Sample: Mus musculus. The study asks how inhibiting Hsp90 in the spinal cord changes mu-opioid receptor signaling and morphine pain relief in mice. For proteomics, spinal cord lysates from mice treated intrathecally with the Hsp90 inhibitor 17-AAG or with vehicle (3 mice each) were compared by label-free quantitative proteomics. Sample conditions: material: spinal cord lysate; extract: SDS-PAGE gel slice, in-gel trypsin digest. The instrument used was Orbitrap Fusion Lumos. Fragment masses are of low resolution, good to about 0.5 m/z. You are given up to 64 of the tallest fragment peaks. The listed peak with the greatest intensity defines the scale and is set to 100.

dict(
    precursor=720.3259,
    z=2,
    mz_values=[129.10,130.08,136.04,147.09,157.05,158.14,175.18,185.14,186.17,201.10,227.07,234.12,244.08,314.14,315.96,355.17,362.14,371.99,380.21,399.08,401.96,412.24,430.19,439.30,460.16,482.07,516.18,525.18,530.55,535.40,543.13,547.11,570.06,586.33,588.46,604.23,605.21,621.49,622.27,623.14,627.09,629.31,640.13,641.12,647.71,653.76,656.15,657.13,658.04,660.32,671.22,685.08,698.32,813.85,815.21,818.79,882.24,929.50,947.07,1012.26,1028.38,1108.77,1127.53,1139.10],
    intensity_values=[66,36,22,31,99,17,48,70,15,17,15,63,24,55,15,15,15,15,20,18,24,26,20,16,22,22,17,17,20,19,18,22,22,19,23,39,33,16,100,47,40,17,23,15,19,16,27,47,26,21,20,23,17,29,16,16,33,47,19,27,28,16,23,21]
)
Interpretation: ALEVDERS(ph)PESK [0.99]
Mods: phosphorylation on S8; Formula: C56H95N16O26P; Calculated mass: 1438.6341 Da; Matched intensity: 30%; Cleavages seen: 7 of 11; Protein match: Phosphoinositide-interacting protein (Pirt, Q8BFY0); Protein's organism: Mus musculus; Stretches of unproven order: V4-R7, P9-E10
Explained peaks: 157.05 = a_2+, 185.14 = b_2+, 129.10 = y_1-H2O+, 234.12 = y_2+, 314.14 = b_3+, 929.50 = y_8-H3PO4+, 627.09 = y_5+, 147.09 = y_1+, 685.08 = y_11++, 460.16 = y_4+, 629.31 = a_6+